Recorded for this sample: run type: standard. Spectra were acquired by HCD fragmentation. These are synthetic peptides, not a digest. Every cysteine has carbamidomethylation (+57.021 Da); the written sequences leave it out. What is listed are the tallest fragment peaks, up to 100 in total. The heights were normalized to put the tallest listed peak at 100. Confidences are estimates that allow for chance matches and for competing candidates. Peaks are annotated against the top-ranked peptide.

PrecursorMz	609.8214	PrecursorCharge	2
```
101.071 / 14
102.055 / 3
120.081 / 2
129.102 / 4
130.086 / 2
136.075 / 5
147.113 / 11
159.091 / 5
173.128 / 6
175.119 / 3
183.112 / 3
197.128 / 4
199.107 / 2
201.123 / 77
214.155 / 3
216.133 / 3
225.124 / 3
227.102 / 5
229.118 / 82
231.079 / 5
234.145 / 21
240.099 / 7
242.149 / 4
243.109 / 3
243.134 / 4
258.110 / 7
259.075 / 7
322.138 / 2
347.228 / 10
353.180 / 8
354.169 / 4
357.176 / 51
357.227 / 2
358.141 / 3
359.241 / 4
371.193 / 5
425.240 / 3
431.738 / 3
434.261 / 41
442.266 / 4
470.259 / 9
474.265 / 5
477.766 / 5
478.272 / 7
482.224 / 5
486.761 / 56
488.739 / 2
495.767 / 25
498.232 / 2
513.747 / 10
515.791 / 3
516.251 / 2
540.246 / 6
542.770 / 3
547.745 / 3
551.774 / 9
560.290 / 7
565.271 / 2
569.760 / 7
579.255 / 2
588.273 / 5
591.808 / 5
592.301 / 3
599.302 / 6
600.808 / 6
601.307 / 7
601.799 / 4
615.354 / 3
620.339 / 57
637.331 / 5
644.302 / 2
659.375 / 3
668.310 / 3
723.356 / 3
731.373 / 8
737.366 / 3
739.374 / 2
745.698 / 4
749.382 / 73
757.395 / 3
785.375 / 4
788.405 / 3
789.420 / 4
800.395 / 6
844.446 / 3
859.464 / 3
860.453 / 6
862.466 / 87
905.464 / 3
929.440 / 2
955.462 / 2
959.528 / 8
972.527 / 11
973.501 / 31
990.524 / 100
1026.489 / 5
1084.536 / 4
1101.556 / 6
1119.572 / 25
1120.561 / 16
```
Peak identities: 147.113 (y1+); 234.145 (y2+); 347.228 (y3+); 434.261 (y4+); 620.339 (y5+); 749.382 (y6+); 862.466 (y7+); 431.738 (y7++); 990.524 (y8+); 495.767 (y8++); 1119.572 (y9+); 560.290 (y9++); 229.118 (b2+); 357.176 (b3+); 470.259 (b4+); 599.302 (b5+); 785.375 (b6+); 129.102 (y1-H2O+); 130.086 (y1-NH3+); 216.133 (y2-H2O+); 731.373 (y6-H2O+); 973.501 (y8-NH3+); 486.761 (y8-H2O++); 1101.556 (y9-H2O+); 551.774 (y9-NH3++); 201.123 (a2+); 442.266 (a4+); 601.307 (p-NH3++); 214.155 (QL-CO internal); 225.124 (LE-H2O internal); 240.099 (EQ-H2O internal); 242.149 (QL internal); 243.134 (LE internal); 258.110 (EQ internal); 353.180 (EQL-H2O internal); 371.193 (EQL internal); 101.071 (Imm-Q); 102.055 (Imm-E); 159.091 (Imm-W)
Top candidate: VEQLEWSLSK
Match confidence: 99%
Modified residues: none; Formula: C55H87N13O18; Calculated mass: 1217.6292 Da; Error: -0.8 ppm; Observed mass: 1217.628 Da; Order not fixed by the main ion series: none